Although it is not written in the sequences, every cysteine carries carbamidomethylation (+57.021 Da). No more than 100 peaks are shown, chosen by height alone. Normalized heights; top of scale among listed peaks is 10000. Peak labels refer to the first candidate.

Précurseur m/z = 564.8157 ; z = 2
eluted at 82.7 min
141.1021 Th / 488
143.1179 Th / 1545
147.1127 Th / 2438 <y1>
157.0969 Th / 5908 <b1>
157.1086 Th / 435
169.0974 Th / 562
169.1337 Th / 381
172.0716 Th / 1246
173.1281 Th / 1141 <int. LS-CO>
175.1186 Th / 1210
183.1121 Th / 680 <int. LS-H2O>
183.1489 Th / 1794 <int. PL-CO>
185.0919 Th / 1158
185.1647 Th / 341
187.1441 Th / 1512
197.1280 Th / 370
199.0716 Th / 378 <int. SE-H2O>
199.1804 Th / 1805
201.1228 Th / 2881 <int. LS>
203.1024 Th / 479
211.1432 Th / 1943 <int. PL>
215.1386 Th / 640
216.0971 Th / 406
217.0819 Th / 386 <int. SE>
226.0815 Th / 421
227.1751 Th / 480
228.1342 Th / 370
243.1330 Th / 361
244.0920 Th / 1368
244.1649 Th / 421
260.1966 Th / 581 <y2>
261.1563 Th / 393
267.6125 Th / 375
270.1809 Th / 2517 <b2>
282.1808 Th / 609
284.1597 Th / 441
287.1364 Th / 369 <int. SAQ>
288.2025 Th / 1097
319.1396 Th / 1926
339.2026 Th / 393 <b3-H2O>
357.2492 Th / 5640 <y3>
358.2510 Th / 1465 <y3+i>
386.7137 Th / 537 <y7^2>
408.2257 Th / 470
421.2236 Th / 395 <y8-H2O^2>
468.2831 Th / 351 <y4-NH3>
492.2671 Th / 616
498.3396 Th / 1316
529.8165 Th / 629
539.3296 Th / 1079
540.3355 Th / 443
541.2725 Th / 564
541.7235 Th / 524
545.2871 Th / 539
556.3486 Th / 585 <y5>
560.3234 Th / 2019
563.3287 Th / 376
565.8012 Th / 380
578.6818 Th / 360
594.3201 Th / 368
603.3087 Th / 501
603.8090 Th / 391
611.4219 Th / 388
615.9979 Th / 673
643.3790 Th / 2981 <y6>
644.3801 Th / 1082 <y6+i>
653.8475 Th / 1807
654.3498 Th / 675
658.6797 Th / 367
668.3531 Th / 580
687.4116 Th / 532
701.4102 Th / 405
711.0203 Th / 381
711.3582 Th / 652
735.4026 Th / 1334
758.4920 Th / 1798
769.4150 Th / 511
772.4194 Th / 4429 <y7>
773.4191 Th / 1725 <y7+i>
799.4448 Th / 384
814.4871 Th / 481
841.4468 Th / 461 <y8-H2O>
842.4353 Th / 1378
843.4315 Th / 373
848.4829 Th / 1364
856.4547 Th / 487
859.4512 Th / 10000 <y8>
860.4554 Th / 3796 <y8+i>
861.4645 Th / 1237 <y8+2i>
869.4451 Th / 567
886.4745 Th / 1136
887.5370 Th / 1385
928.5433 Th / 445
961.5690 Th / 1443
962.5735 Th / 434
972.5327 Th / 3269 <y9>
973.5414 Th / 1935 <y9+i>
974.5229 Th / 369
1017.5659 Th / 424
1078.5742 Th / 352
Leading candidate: [Carbamyl]-LLSESAQPLK
Certainty: confident
Mods: carbamylation on the N-terminus
Monoisotopic mass: 1127.6186 Da
Explained intensity: 54%
Bonds covered: 8 of 9
Protein: Thioredoxin-related transmembrane protein 1 (TMX1, Q9H3N1)
Residues: 224-233
Species: Homo sapiens

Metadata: The sample was prepared from Homo sapiens. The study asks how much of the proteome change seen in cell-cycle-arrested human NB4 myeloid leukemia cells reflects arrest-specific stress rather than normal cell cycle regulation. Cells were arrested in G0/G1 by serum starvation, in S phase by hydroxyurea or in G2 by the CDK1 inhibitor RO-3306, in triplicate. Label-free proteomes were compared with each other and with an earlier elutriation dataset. The proteins underwent trypsin digestion. Acquired with HCD fragmentation.